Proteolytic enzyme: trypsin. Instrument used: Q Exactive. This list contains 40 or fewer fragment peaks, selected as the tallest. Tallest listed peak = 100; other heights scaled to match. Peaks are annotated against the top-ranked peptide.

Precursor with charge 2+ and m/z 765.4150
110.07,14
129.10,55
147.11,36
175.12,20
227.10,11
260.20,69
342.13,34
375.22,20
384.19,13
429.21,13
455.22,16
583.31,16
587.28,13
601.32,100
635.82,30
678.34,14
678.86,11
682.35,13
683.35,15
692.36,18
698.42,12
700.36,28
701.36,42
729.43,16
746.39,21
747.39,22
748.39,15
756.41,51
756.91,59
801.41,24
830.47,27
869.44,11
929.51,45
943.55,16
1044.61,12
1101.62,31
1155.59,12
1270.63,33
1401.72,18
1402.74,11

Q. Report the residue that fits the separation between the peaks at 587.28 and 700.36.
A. Difference 113.08, in line with leucine or isoleucine (L/I) (residue mass 113.08).

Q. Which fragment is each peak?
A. 147.11 = y1 +K | 260.20 = y2 +L | 375.22 = y3 +D | 601.32 = y5 +PE | 830.47 = y7 +TK | 943.55 = y8 +I | 1101.62 = y10 +GT | 1401.72 = y13 +GNE | 701.36 = y13²⁺ | 429.21 = b4 | 587.28 = b6 +GT | 700.36 = b7 +I | 801.41 = b8 +T | 929.51 = b9 +K | 1155.59 = b11 +PE | 1270.63 = b12 +D | 635.82 = b12²⁺ | 692.36 = b13²⁺ +L | 129.10 = y1-H2O | 583.31 = y5-H2O | 682.35 = b7-H2O | 683.35 = b13-H2O²⁺ | 756.41 = precursor-H2O²⁺ | 756.91 = precursor-NH3²⁺ | 227.10 = internal PE | 342.13 = internal PED | 455.22 = internal PEDL

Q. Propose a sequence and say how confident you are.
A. KGNEGTITKPEDLK [99%]

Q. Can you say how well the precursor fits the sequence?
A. Compared with the calculated m/z (765.4121), the error amounts to +3.8 ppm.

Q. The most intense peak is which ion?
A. m/z 601.32 is assigned as y5, that is, the last 5 residues (PEDLK), charge 1+.

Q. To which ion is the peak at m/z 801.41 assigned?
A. Identity of m/z 801.41: b8 - the first 8 residues (KGNEGTIT), charge 1+.

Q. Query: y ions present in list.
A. y1, y2, y3, y5, y7, y8, y10 and y13.